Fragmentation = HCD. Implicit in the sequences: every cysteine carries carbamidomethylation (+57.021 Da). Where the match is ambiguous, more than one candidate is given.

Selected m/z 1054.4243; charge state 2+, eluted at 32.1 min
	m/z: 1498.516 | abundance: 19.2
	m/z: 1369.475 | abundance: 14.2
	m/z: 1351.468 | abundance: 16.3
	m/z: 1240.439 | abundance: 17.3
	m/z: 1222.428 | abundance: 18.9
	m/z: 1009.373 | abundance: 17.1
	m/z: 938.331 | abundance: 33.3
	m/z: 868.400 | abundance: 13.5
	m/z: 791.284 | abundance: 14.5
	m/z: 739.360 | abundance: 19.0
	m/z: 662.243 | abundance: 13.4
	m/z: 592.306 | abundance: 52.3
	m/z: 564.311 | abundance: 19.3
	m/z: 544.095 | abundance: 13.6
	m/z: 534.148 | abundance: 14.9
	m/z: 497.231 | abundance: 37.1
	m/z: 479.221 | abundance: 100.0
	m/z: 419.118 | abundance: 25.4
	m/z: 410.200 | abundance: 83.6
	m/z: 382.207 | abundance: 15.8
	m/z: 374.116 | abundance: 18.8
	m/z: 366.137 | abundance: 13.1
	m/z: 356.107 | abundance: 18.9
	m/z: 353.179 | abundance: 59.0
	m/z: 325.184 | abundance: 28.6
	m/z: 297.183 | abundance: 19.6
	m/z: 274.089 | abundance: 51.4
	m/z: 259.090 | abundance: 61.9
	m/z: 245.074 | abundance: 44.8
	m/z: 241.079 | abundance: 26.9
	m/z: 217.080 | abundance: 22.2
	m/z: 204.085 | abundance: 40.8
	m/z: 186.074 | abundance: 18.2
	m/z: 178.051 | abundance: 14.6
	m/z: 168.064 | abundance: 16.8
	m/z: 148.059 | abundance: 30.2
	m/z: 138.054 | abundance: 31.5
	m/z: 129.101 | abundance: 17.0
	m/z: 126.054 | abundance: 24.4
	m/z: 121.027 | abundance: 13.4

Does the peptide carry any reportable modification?
Yes. Modification list: cyclisation to pyroglutamate on the N-terminus.

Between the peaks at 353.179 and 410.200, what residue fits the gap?
Measured gap 57.021 versus residue mass 57.021: a match to glycine (G).

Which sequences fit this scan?
[Gln->pyro-Glu]-QLGAGSIEECAAKCEEDEE (99%)

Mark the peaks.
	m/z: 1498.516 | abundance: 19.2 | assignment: y12
	m/z: 1369.475 | abundance: 14.2 | assignment: y11
	m/z: 1351.468 | abundance: 16.3 | assignment: y11-H2O
	m/z: 1240.439 | abundance: 17.3 | assignment: y10
	m/z: 1222.428 | abundance: 18.9 | assignment: y10-H2O
	m/z: 1009.373 | abundance: 17.1 | assignment: y8
	m/z: 938.331 | abundance: 33.3 | assignment: y7
	m/z: 868.400 | abundance: 13.5 | assignment: b9
	m/z: 791.284 | abundance: 14.5 | assignment: ?
	m/z: 739.360 | abundance: 19.0 | assignment: b8
	m/z: 662.243 | abundance: 13.4 | assignment: ?
	m/z: 592.306 | abundance: 52.3 | assignment: b7-H2O
	m/z: 564.311 | abundance: 19.3 | assignment: ?
	m/z: 544.095 | abundance: 13.6 | assignment: ?
	m/z: 534.148 | abundance: 14.9 | assignment: int(CEED)
	m/z: 497.231 | abundance: 37.1 | assignment: b6
	m/z: 479.221 | abundance: 100.0 | assignment: b6-H2O
	m/z: 419.118 | abundance: 25.4 | assignment: int(EEC)
	m/z: 410.200 | abundance: 83.6 | assignment: b5
	m/z: 382.207 | abundance: 15.8 | assignment: a5
	m/z: 374.116 | abundance: 18.8 | assignment: y3-H2O
	m/z: 366.137 | abundance: 13.1 | assignment: ?
	m/z: 356.107 | abundance: 18.9 | assignment: ?
	m/z: 353.179 | abundance: 59.0 | assignment: b4
	m/z: 325.184 | abundance: 28.6 | assignment: a4
	m/z: 297.183 | abundance: 19.6 | assignment: ?
	m/z: 274.089 | abundance: 51.4 | assignment: ?
	m/z: 259.090 | abundance: 61.9 | assignment: y2-H2O
	m/z: 245.074 | abundance: 44.8 | assignment: int(ED)
	m/z: 241.079 | abundance: 26.9 | assignment: ?
	m/z: 217.080 | abundance: 22.2 | assignment: int(ED-CO)
	m/z: 204.085 | abundance: 40.8 | assignment: ?
	m/z: 186.074 | abundance: 18.2 | assignment: ?
	m/z: 178.051 | abundance: 14.6 | assignment: ?
	m/z: 168.064 | abundance: 16.8 | assignment: ?
	m/z: 148.059 | abundance: 30.2 | assignment: y1
	m/z: 138.054 | abundance: 31.5 | assignment: ?
	m/z: 129.101 | abundance: 17.0 | assignment: ?
	m/z: 126.054 | abundance: 24.4 | assignment: ?
	m/z: 121.027 | abundance: 13.4 | assignment: ?

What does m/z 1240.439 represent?
m/z 1240.439 corresponds to y10, i.e. the last 10 residues (CAAKCEEDEE), charge 1+.